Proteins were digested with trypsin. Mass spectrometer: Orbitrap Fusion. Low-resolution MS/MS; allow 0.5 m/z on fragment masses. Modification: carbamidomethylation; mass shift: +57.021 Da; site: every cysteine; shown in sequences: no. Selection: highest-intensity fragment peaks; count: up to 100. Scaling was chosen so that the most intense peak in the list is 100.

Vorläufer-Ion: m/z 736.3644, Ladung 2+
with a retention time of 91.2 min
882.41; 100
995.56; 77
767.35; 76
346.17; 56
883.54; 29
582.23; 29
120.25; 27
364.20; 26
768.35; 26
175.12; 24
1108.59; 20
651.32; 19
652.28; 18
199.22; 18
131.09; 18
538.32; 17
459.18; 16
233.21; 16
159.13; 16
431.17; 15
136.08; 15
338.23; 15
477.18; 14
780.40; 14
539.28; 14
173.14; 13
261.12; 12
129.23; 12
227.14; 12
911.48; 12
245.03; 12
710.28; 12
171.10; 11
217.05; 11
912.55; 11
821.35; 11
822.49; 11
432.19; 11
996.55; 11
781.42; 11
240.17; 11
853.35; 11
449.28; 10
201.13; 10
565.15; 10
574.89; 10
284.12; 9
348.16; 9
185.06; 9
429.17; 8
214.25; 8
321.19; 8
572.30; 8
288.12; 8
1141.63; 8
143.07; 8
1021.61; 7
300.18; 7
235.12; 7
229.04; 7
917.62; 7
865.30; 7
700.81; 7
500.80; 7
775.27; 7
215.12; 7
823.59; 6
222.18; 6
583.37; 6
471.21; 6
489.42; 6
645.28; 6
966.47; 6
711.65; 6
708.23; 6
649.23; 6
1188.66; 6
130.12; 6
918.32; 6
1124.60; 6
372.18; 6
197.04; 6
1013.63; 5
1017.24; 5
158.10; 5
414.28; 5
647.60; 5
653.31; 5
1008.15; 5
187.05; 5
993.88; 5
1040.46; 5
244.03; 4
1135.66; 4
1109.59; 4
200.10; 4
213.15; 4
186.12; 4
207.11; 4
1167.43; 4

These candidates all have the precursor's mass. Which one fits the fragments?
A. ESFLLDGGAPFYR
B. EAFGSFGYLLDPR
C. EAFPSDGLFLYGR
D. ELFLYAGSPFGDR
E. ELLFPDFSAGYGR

A, i.e. ESFLLDGGAPFYR. Series b and y, matched ions: 12 for A, 4 for B, 7 for C, 1 for D and 1 for E.

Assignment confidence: 99%
Peaks accounted for:
136.08 Imm-Y
158.10 y1-NH3
175.12 y1
217.05 b2
321.19 y2-NH3
338.23 y2
346.17 b3-H2O
364.20 b3
449.28 a4
459.18 b4-H2O
477.18 b4
572.30 b5-H2O
582.23 y4
583.37 y4 M+1
653.31 y5
710.28 y6
767.35 y7
768.35 y7 M+1
865.30 y8-NH3
882.41 y8
883.54 y8 M+1
995.56 y9
996.55 y9 M+1
1108.59 y10
1109.59 y10 M+1